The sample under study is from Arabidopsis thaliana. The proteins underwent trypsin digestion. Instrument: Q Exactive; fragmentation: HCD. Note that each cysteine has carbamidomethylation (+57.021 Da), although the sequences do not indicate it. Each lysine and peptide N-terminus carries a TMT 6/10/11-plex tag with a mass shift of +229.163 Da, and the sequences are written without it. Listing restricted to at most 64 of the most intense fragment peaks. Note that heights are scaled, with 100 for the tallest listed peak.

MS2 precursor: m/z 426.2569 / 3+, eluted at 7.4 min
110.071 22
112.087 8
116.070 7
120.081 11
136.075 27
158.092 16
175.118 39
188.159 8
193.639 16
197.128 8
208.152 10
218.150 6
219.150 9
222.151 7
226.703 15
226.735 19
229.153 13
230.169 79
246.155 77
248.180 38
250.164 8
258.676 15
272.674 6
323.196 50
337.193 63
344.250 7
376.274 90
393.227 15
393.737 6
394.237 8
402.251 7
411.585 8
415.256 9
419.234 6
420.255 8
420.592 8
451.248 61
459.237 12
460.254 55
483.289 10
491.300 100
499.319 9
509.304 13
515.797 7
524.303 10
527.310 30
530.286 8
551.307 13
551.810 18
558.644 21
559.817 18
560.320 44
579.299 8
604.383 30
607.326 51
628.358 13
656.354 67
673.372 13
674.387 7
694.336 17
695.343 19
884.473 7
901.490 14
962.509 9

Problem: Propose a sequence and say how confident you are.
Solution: RGTEIDK (99%)

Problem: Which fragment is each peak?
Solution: y_1 +K 376.274, y_2 +D 491.300, y_2^2+ 246.155, y_3 +I 604.383, b_1^2+ +R 193.639, b_2^2+ +G 222.151, b_3^2+ +T 272.674, b_4^2+ +E 337.193, b_5^2+ +I 393.737, b_6 +D 901.490, b_6^2+ 451.248, b_3-17 527.310, b_4-17 656.354, b_6-17 884.473, prec-18^3+ 420.255, Imm-R-17 112.087, cleaved tag 230.169, prec-18^3+ 13C 420.592

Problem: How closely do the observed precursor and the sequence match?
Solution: m/z calculated: 426.2590. Resulting error: -5.0 ppm.

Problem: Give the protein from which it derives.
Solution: Adenylate kinase 4 (ADK1, O82514), residues 136 to 142 (shared; other genes: 2).

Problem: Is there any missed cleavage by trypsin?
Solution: 1 found, after R1.

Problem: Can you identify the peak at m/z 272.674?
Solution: The signal at m/z 272.674 corresponds to b_3^2+, namely the first 3 residues (RGT), charge 2+.